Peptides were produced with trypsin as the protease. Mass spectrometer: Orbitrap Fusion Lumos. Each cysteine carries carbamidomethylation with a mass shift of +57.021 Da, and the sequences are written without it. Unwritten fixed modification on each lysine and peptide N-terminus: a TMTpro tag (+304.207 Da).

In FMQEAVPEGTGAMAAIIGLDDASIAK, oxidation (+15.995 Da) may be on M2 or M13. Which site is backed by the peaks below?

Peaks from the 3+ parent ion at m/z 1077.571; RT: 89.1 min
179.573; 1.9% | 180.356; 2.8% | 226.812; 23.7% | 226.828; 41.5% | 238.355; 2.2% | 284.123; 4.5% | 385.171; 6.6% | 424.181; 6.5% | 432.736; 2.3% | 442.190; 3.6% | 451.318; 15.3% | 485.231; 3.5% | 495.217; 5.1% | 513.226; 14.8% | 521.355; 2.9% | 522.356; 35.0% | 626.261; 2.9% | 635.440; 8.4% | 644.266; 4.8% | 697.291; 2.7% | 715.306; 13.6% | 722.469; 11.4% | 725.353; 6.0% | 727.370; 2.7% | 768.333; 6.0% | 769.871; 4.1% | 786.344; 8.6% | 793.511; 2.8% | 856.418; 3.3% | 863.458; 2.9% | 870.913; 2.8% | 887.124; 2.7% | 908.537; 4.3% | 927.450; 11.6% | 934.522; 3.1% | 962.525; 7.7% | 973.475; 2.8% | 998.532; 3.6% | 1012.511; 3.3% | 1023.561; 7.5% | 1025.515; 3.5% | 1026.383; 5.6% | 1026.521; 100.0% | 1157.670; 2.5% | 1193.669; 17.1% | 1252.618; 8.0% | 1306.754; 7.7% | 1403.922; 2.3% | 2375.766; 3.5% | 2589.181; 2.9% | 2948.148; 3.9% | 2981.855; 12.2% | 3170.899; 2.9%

The ions b5 at 927.450, b6 at 1026.521 and b8 at 1252.618 fit M2 and not M13. Position of the modification: M2. Written out: FM[Oxidation]QEAVPEGTGAMAAIIGLDDASIAK.

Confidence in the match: very strong, 99%
Marked peaks:
284.123: int PEG
385.171: int PEGT
442.190: int PEGTG
451.318: y1
513.226: int PEGTGA
522.356: y2
635.440: y3
722.469: y4
727.370: b3
793.511: y5
856.418: b4
863.458: b5-CH4SO
908.537: y6
927.450: b5
962.525: b6-CH4SO
998.532: a6
1023.561: y7
1026.521: b6
1193.669: y9
1252.618: b8
1306.754: y10